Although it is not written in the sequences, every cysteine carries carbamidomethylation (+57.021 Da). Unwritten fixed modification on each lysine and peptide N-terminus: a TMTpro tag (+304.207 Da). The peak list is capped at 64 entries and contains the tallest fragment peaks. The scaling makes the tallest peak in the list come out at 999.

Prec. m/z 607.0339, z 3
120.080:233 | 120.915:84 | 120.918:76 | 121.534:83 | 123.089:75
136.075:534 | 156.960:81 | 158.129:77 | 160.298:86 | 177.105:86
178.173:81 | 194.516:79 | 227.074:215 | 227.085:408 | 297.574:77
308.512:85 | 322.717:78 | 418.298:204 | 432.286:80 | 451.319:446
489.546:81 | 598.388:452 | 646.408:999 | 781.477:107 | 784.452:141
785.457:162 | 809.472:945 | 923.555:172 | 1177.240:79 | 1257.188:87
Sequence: IIDYIIGEFK
ID confidence: 99%
Chemical formula: C75[13C]14H141N13[15N]4O22; Theoretical neutral mass: 1818.0788 Da; Share of listed intensity explained: 64%; Cleavages seen: 6 of 9; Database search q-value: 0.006
Identified fragments: 120.080 (imm. F), 136.075 (imm. Y), 418.298 (b(1)), 451.319 (y(1)), 598.388 (y(2)), 646.408 (b(3)), 781.477 (a(4)), 784.452 (y(4)), 809.472 (b(4))

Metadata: Protein digestion was performed with trypsin. The instrument used was Orbitrap Exploris 480. Fragment m/z values are singly charged equivalents where a charge could be assigned, and as recorded otherwise.